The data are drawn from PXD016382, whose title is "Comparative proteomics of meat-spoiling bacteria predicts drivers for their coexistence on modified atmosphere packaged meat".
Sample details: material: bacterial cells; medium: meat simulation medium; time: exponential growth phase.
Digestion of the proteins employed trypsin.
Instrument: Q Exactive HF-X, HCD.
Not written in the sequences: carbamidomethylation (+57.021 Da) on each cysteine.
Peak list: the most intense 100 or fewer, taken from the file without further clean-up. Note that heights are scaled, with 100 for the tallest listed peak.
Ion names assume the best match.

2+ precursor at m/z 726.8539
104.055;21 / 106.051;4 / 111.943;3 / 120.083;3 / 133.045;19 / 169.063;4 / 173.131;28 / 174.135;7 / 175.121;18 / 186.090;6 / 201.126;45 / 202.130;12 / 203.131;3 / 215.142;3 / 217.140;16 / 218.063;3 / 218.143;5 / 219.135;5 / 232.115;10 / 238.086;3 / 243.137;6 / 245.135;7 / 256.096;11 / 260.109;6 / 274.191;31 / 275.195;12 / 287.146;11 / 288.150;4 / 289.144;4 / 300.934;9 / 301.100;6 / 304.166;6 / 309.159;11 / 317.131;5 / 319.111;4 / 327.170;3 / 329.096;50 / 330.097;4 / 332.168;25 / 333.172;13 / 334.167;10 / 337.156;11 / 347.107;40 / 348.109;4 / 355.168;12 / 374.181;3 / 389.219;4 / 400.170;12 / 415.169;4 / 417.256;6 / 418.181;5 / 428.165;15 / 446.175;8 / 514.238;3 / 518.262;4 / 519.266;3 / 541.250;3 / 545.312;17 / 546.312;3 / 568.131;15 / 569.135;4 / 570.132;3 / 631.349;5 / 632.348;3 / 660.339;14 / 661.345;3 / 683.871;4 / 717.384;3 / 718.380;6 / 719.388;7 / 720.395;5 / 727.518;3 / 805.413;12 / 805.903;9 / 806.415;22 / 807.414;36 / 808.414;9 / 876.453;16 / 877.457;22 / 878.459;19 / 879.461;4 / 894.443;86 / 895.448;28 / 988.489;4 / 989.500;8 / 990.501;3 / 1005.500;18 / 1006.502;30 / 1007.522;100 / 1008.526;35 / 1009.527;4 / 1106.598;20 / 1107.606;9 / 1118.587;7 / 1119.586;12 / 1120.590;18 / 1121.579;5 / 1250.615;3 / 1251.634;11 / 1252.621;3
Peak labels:
175.121,y1 +R
304.166,y2 +E
545.312,y4 +QL
660.339,y5 +D
807.414,y6 +F
894.443,y7 +S
1007.522,y8 +L
1106.598,y9 +V
347.107,b3 +EGC
446.175,b4 +V
169.063,b2-H2O
329.096,b3-H2O
428.165,b4-H2O
541.250,b5-H2O
319.111,a3
418.181,a4
215.142,int. LE-CO
218.063,int. GC
232.115,int. CV-CO
243.137,int. LE
260.109,int. CV
317.131,int. GCV
120.083,imm(F)
133.045,imm(C(cam))
330.097,b3-H2O 13C
348.109,b3 13C
546.312,y4 13C
661.345,y5 13C
808.414,y6 13C
895.448,y7 13C
1008.526,y8 13C
1009.527,y8 13C2
1107.606,y9 13C
First choice: EGCVLSFDQLER (99%)
Elemental formula: C61H97N17O22S | Backbone bonds with an ion: 8 of 11 | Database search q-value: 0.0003 | Protein match: Uncharacterized protein (BTBSAS_10172, A0A1D2LE98) | Residues: 199-210 | Measured neutral mass: 1451.693 Da | Residues the ladder does not order: E1-C3, Q9-L10
Looks chimeric with: SLMIEASSIEDVR (2+), giving b2 201.126, y2 274.191, b3 332.168, y3 389.219, y4 518.262, y5 631.349, y6 718.380, y7 805.413, y8 876.453, y9 1005.500, y10 1118.587